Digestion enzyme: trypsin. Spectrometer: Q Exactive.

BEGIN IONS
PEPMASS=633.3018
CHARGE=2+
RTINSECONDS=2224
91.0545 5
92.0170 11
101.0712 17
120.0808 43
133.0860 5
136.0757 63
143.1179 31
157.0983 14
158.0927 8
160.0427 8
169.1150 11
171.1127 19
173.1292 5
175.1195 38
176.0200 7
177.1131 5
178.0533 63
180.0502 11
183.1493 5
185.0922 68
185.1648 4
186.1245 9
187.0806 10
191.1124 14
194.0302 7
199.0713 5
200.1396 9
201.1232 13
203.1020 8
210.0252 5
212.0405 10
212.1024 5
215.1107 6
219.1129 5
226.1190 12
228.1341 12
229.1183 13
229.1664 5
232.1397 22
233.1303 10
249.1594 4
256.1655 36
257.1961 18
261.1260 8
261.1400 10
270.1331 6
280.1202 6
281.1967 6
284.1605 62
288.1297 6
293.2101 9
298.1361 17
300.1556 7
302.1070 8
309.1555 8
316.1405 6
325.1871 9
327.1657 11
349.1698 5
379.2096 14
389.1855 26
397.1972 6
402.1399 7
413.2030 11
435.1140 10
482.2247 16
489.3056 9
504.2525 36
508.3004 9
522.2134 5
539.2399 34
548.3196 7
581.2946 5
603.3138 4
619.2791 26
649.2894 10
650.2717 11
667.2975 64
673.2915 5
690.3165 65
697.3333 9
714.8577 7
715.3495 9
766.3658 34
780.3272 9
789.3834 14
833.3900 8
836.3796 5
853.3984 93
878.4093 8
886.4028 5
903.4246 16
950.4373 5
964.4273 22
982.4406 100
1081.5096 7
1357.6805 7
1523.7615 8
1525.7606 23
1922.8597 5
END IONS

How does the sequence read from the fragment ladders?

A neutral mass of 1264.589 Da follows from the precursor at m/z 633.3018 with charge 2+.

y series (read from the C-terminus; start 19.018, water plus a proton):
y1 175.1195: +156.1017 = R
y2 232.1397: +57.0202 = G
y3 379.2096: +147.0699 = F
y4 539.2399: +160.0303 = C(+57.02)
y5 667.2975: +128.0576 = Q
y6 766.3658: +99.0683 = V
y7 853.3984: +87.0326 = S
y8 982.4406: +129.0422 = E
y9 1081.5096: +99.0690 = V
MH+ minus the last y ion: 184.09 = perhaps P + S (order unknown)

Reading from the N-terminal end, the b series starts at a proton (1.007):
b2 185.0922: +184.0849 = perhaps P + S (order unknown)
b3 284.1605: +99.0683 = V
b4 413.2030: +129.0425 = E

That gives <gap 184.0849>VESVQC(cam)FGR; these steps do not settle the rest.

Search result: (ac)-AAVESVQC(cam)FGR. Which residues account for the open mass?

(ac)-AA accounts for the 184.0849 gap (calc. 184.085).
The whole peptide comes to 1264.587 Da, against 1264.589 measured.

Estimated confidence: almost certain, 99%
Peak annotations:
Q immonium	101.0712
F immonium	120.0808
internal AV-CO	143.1179
a2	157.0983
y1-NH3	158.0927
internal AV	171.1127
y1	175.1195
b2	185.0922
internal VQ-CO	200.1396
internal VE-CO	201.1232
y2-NH3	215.1107
internal VQ	228.1341
internal VE	229.1183
y2	232.1397
a3	256.1655
b3	284.1605
internal AVE	300.1556
y3	379.2096
b4	413.2030
b5-H2O	482.2247
y4-NH3	522.2134
y4	539.2399
b6-H2O	581.2946
y5-NH3	650.2717
y5	667.2975
y6	766.3658
y7-NH3	836.3796
y7	853.3984
y8-H2O	964.4273
y8	982.4406
y9	1081.5096